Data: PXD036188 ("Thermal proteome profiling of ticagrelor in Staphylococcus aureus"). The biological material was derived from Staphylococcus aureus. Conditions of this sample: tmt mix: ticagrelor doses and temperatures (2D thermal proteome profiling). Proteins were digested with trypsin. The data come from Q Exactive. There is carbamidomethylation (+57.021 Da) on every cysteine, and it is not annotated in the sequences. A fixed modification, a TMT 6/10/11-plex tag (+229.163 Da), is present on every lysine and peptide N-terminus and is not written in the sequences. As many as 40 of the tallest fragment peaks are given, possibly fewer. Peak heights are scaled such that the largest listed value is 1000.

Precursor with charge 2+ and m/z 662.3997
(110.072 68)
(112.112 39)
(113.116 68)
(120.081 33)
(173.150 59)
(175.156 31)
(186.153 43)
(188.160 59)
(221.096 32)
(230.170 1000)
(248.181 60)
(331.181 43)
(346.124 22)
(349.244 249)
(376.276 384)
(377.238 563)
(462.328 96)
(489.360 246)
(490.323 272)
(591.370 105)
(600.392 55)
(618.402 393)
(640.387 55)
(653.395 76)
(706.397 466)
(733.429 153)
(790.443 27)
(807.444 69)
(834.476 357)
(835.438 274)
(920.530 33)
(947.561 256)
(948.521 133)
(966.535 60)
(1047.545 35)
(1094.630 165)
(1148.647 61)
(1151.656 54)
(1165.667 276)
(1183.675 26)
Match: FITDELK [confident]
Mods: only the fixed ones
Elemental formula: C56[13C]8H104N10[15N]2O17
Mass error: -0.2 ppm
Matched intensity: 81%
Neutral mass: 1322.785 Da
Residues the ladder does not order: none
Fragment matches: 230.170: cleaved tag, 377.238: b1+, 706.397: b4+, 618.402: y3+, 376.276: y1+, 834.476: y5+, 835.438: b5+, 490.323: b2+, 947.561: y6+, 349.244: a1+, 489.360: y2+, 733.429: y4+, 948.521: b6+, 591.370: b3+, 462.328: a2+, 653.395: precursor-H2O++, 807.444: a5+, 600.392: y3-H2O+, 920.530: a6+, 120.081: F immonium, 346.124: int TDE